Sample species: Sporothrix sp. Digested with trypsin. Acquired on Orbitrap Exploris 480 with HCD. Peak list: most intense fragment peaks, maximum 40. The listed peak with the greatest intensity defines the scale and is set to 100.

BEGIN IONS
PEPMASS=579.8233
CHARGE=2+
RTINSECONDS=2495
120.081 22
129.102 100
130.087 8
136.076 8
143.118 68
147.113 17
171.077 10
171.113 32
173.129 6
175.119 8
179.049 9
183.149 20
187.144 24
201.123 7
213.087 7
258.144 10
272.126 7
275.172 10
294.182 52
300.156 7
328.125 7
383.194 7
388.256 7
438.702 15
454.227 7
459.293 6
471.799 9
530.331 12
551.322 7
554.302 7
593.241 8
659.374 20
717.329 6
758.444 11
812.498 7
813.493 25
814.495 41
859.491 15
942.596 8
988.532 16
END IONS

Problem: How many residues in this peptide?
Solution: 11 amino acid residues.

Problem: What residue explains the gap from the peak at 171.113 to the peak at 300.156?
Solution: The gap amounts to 129.043; the matching residue is glutamate (E) at residue mass 129.043.

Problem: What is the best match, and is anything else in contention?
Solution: AVETVEAAIQK (prob. 99%)

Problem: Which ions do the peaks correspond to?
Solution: 147.113 [y1], 275.172 [y2], 388.256 [y3], 459.293 [y4], 530.331 [y5], 659.374 [y6], 758.444 [y7], 859.491 [y8], 988.532 [y9], 171.113 [b2], 300.156 [b3], 129.102 [y1-18], 130.087 [y1-17], 258.144 [y2-17], 383.194 [b4-18], 143.118 [a2], 272.126 [int. EAA]

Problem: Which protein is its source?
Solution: 5-methyltetrahydropteroyltriglutamate--homocysteine S-methyltransferase (MET6, A0ABP0DR61, Sporothrix epigloea), residues 307 to 317.

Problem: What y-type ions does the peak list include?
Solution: y1, y2, y3, y4, y5, y6, y7, y8 and y9.

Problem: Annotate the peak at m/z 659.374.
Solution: At m/z 659.374 the ion is y6, which denotes the last 6 residues (EAAIQK), charge 1+.

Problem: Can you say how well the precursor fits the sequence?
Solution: Compared with the calculated m/z (579.8219), the error amounts to +2.5 ppm.